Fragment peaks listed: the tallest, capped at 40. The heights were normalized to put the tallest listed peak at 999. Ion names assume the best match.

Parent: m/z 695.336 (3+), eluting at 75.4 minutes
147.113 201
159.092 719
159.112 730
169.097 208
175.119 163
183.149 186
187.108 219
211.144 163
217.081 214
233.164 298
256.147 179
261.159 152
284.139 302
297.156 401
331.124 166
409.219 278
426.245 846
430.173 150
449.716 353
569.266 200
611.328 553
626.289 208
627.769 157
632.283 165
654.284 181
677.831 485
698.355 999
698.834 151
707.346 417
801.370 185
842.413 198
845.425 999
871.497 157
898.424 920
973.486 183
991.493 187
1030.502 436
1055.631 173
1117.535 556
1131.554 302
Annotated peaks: 159.092 (immonium W), 169.097 (internal-PA), 175.119 (y1+), 183.149 (internal-LP-CO), 211.144 (internal-LP), 297.156 (internal-PAQ), 409.219 (y4-NH3+), 426.245 (y4+), 430.173 (internal-WNE), 569.266 (internal-PAQSGQ), 611.328 (y6+), 654.284 (b6-NH3+), 698.355 (y7+), 698.834 (y14-NH3++), 707.346 (y14++), 845.425 (y8+), 973.486 (y9+), 1030.502 (y10+), 1117.535 (y11+)
Matches: {"GAWNELPAQSGQFSGQPGPR": "fairly confident"}
Observed mass: 2082.986 Da
Residues whose order the peaks leave open: G1-L6, P7-Q9, G15-Q16, P17-P19

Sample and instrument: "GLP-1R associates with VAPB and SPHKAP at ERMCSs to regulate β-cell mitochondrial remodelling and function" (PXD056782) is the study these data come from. Organism: Rattus norvegicus. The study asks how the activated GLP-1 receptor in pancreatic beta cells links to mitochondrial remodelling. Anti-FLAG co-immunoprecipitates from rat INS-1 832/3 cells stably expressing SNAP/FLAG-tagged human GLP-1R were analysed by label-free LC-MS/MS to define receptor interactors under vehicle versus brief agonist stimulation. Conditions of this sample: material: beta cell line (insulinoma cells); extract: anti-FLAG co-immunoprecipitate, on-bead tryptic digest. Peptides were generated by digestion with trypsin. Precursors were fragmented using HCD; instrument: Q Exactive.